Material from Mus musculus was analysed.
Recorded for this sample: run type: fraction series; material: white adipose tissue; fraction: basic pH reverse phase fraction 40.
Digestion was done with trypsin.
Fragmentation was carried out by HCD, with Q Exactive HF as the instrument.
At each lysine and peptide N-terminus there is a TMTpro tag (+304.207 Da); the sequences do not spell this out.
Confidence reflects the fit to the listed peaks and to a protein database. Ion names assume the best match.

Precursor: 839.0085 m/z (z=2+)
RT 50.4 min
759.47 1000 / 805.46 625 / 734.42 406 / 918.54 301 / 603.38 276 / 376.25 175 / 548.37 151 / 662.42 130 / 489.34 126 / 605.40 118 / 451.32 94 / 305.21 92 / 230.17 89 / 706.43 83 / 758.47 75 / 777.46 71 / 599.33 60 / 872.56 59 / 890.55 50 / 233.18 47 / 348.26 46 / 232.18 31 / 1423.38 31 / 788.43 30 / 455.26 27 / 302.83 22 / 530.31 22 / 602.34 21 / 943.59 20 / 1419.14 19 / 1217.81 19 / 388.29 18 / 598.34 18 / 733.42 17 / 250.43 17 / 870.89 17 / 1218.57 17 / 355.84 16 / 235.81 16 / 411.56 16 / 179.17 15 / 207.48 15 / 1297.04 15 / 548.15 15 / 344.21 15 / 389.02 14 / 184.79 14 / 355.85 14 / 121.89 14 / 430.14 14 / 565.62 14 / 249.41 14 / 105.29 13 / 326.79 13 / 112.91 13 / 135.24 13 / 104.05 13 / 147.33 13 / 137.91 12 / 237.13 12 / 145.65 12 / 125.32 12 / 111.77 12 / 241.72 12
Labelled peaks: 451.32 is y1 | 548.37 is y2 | 605.40 is y3 | 662.42 is y4 | 759.47 is y5 | 872.56 is y6 | 943.59 is y7 | 376.25 is b1 | 489.34 is b2 | 603.38 is b3 | 734.42 is b4 | 805.46 is b5 | 918.54 is b6 | 788.43 is b5-NH3 | 348.26 is a1 | 706.43 is a4 | 777.46 is a5 | 890.55 is a6 | 104.05 is immonium M | 305.21 is cleaved tag
Peptide: ALNMAIPGGPK
How sure: 99%
Mods: only the fixed ones
Chemical formula: C63[13C]14H131N15[15N]4O19S
Error: +5.0 ppm
Share of listed intensity explained: 81%
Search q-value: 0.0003
From protein: Pre-mRNA-processing-splicing factor 8 (Prpf8, Q99PV0)
Protein positions: 268-278
Species: Mus musculus
Observed mass: 1676.002 Da